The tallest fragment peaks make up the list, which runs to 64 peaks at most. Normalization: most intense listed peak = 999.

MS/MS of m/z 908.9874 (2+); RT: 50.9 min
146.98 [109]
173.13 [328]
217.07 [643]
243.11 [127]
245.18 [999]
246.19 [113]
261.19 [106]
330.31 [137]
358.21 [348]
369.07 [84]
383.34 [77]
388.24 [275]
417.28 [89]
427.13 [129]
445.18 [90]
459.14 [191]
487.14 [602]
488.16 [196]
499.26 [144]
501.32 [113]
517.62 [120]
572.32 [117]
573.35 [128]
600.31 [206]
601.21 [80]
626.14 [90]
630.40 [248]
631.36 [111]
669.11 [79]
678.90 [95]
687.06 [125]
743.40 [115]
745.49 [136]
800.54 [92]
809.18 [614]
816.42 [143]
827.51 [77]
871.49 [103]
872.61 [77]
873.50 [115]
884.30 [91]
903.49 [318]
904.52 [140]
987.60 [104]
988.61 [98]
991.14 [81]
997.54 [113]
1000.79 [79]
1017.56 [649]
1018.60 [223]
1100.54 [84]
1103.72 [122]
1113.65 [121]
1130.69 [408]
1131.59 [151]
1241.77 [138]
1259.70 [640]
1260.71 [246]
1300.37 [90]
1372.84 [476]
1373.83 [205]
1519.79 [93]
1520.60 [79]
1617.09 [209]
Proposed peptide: SIPFIEINSADLEAGIK (secure)
Calculated monoisotopic mass: 1815.9618 Da
Error: -0.9 ppm
Bonds covered: 11 of 16
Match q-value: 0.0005
Source protein: Tyrosine--tRNA ligase (tyrS, B8I3Z3)
Residues: 327-343
Protein's organism: Ruminiclostridium cellulolyticum
Precursor neutral mass: 1815.960 Da
Order not fixed by the main ion series: S1-I2, L12-E13, A14-K17
Peaks accounted for:
  173.13 a2
  243.11 y2-NH3
  388.24 y4
  417.28 a4
  445.18 b4
  499.26 y5-H2O
  630.40 y6
  631.36 y6+i
  687.06 y13²⁺
  745.49 y7
  800.54 b7
  809.18 y15²⁺
  816.42 y8
  903.49 y9
  904.52 y9+i
  1017.56 y10
  1018.60 y10+i
  1113.65 y11-NH3
  1130.69 y11
  1131.59 y11+i
  1241.77 y12-H2O
  1259.70 y12
  1260.71 y12+i
  1372.84 y13
  1373.83 y13+i
  1519.79 y14
  1520.60 y14+i

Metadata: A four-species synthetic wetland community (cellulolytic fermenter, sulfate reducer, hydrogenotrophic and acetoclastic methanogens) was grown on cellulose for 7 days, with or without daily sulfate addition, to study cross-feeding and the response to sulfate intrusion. Proteins were cut into peptides with trypsin. Fragmentation: HCD; instrument: LTQ Orbitrap Elite. Fragment tolerance: 0.5 m/z.